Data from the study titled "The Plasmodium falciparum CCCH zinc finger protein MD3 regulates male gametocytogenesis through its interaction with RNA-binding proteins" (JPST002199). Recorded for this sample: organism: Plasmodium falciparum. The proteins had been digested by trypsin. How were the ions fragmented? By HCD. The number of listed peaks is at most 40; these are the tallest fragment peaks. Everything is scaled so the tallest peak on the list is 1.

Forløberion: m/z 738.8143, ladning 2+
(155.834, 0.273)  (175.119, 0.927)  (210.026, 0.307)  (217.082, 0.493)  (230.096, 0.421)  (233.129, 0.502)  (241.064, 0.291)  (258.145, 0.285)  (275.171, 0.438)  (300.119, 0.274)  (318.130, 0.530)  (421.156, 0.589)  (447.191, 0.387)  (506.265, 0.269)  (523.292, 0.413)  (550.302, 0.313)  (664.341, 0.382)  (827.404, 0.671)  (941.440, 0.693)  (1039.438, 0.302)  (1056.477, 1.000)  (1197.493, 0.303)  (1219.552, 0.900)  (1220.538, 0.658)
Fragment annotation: y1 at 175.119 | a2 at 230.096 | b3 at 421.156 | y4 at 550.302 | y5 at 664.341 | y6 at 827.404 | y7 at 941.440 | y8-NH3 at 1039.438 | y8 at 1056.477 | y9 at 1219.552
ID: C[Carbamidomethyl]PYDNYNIFDR
Reliability: 0.99
Modified residues: carbamidomethylation on C1
Elemental formula: C65H89N17O21S
Precursor error: +0.1 ppm
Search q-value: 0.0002
Neutral mass: 1475.614 Da